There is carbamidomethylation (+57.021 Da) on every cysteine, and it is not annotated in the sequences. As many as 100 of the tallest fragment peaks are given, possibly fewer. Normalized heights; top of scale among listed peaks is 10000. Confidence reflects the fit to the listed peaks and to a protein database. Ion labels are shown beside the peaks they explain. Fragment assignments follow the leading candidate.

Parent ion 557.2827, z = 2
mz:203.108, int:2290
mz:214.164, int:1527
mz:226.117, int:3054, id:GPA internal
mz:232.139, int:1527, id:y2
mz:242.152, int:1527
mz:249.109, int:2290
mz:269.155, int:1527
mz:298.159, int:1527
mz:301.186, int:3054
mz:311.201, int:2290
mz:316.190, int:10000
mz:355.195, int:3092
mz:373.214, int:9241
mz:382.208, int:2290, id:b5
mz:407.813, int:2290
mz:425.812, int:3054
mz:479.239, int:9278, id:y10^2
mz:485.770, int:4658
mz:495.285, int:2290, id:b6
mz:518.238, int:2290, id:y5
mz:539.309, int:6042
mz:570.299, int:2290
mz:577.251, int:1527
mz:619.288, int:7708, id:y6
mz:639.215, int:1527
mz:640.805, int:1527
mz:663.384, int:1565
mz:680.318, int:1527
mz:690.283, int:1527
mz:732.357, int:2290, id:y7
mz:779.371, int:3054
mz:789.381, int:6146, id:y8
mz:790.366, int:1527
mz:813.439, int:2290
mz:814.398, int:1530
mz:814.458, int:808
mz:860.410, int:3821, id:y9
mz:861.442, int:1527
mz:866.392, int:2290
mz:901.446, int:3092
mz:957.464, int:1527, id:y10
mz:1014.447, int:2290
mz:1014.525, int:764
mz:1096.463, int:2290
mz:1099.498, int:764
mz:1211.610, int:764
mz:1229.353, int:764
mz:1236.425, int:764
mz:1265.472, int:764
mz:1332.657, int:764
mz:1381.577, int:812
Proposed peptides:
  VGPAGITGNDGR, probability 0.99
PTMs: none; Chemical formula: C45H76N16O17; Calculated mass: 1112.5574 Da; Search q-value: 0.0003

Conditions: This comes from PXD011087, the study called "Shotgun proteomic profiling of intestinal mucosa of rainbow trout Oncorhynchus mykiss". The material is from Oncorhynchus mykiss. Posterior intestinal mucosa scraped, pooled from 3 fish, lysed in urea/thiourea/CHAPS buffer, FASP digestion with trypsin/Lys-C, iRT peptides spiked; microflow C18 LC on TripleTOF 5600+, information-dependent acquisition (Top-40) for library, SWATH for quantification. Recorded for this sample: material: posterior intestinal mucosa; treatment: mock exposure (sterile tryptic soya broth); time: 3 days post exposure; extract: FASP tryptic digest. Peptides were generated by digestion with trypsin. MS/MS acquired on TripleTOF 5600.